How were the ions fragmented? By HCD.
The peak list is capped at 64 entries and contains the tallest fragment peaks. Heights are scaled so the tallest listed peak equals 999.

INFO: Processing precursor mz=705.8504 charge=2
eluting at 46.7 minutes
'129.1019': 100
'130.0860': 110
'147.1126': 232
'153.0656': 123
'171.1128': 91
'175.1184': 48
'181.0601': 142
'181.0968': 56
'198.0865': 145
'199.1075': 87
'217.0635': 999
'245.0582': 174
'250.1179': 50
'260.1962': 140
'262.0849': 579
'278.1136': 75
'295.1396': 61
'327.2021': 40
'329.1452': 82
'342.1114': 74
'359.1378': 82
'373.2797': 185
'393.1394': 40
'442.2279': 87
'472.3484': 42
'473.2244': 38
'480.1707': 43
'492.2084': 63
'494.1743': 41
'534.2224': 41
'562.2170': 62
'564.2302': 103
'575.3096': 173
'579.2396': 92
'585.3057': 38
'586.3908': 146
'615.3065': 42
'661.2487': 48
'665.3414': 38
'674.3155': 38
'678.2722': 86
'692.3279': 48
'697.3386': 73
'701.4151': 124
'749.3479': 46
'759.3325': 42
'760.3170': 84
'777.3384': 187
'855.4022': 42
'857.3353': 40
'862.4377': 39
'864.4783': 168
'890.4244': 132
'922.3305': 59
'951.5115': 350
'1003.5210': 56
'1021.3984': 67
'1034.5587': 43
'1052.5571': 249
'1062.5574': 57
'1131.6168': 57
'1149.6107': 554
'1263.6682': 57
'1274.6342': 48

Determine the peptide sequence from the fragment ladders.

Precursor m/z = 705.8504, charge = 2+, neutral mass = 1409.686 Da.

Reading the y ions from the C-terminus, with water plus a proton (19.018) as the start:
y1 147.1126: +128.0948 = K
y2 260.1962: +113.0836 = L/I
y3 373.2797: +113.0835 = L/I
y4 472.3484: +99.0687 = V
y5 586.3908: +114.0424 = N
y6 701.4151: +115.0243 = D
y7 864.4783: +163.0632 = Y
y8 951.5115: +87.0332 = S
y9 1052.5571: +101.0456 = T
y10 1149.6107: +97.0536 = P
Subtract the last y ion from the whole peptide (MH+): 261.08 = a gap that could be C(+57.02) + T, or M(+15.99) + N

Reading the b ions from the N-terminus, with a proton (1.007) as the start:
b2 262.0849: +261.0776 = a gap that could be C(+57.02) + T, or M(+15.99) + N
b3 359.1378: +97.0529 = P

Partial sequence: [261.0776 Da]PTSYDNVLLK. Read L as L or I.

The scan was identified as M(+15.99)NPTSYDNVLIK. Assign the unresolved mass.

- M(+15.99)N: calculated 261.078, observed 261.0776
The peptide's calculated mass is 1409.686 Da.

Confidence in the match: 99%
Interpreted peaks: 147.1126 y1 +K, 260.1962 y2 +I, 373.2797 y3 +L, 472.3484 y4 +V, 586.3908 y5 +N, 701.4151 y6 +D, 864.4783 y7 +Y, 951.5115 y8 +S, 1052.5571 y9 +T, 1149.6107 y10 +P, 575.3096 y10 2+, 262.0849 b2 +M(+15.99)N, 359.1378 b3 +P, 129.1019 y1-H2O, 130.0860 y1-NH3, 1034.5587 y9-H2O, 198.0865 b2-CH4SO, 245.0582 b2-NH3, 295.1396 b3-CH4SO, 342.1114 b3-NH3, 922.3305 b8-NH3, 1021.3984 b9-NH3, 697.3386 parent-NH3 2+, 171.1128 int PT-CO, 181.0968 int PT-H2O, 199.1075 int PT, 327.2021 int NVL, 329.1452 int DNV, 393.1394 int YDN, 442.2279 int DNVL, 480.1707 int SYDN, 492.2084 int YDNV, 564.2302 int PTSYD, 678.2722 int PTSYDN